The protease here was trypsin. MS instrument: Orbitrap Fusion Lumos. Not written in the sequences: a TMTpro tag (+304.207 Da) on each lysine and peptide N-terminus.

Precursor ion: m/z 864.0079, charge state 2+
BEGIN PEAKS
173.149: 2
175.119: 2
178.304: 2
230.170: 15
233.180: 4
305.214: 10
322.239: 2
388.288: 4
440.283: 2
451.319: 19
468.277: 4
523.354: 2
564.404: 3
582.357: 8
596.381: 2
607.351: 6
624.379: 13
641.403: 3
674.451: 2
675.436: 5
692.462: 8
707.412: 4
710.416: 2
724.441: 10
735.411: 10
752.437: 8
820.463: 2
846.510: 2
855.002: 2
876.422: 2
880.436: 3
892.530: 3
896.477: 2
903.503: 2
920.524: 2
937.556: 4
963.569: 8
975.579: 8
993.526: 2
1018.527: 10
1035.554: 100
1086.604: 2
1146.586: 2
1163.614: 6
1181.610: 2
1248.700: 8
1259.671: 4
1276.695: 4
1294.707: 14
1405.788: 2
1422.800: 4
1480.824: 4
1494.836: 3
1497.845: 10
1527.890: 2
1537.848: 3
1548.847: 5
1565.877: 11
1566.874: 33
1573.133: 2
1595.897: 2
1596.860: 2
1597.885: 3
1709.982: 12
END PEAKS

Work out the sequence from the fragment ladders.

The precursor appears at m/z 864.0079 with charge 2+; its neutral mass is 1726.001 Da.

y ladder (C-terminus first), start = water + proton (19.018):
y1 451.319: +432.301 = K(+304.21)
y2 564.404: +113.085 = L/I
y3 692.462: +128.058 = Q
y 975.579: +283.117 = a gap (could be P + W, in either order)
Whole peptide (MH+) minus the last y ion: 751.43 = a stretch that the mass alone does not identify

The b series is read from the N-terminus and starts from a proton (1.007):
b1 468.277: +467.270 = Y with the terminal +304.21
b2 624.379: +156.102 = R
b3 752.437: +128.058 = Q
b5 920.524: +168.087 = a gap (could be A + P, in either order)
b6 1035.554: +115.030 = D
b7 1163.614: +128.060 = Q
b8 1276.695: +113.081 = L/I
Step from the last b ion to MH+ less water: 432.30 = K(+304.21)

That gives YRQ[gap 168.087]DQLK; these steps do not settle the rest. Read L as L or I.

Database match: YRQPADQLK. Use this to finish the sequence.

PA weighs 168.090, for the gap of 168.087.
The peptide's calculated mass is 1726.002 Da.

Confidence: 0.99
Labelled peaks: 305.214: tag ion, 440.283: a1, 451.319: y1, 468.277: b1, 564.404: y2, 596.381: a2, 607.351: b2-NH3, 624.379: b2, 674.451: y3-H2O, 675.436: y3-NH3, 692.462: y3, 724.441: a3, 735.411: b3-NH3, 752.437: b3, 855.002: p-H2O^2, 892.530: a5, 903.503: b5-NH3, 920.524: b5, 975.579: y6, 1018.527: b6-NH3, 1035.554: b6, 1086.604: y7-NH3, 1146.586: b7-NH3, 1163.614: b7, 1248.700: a8, 1259.671: b8-NH3, 1276.695: b8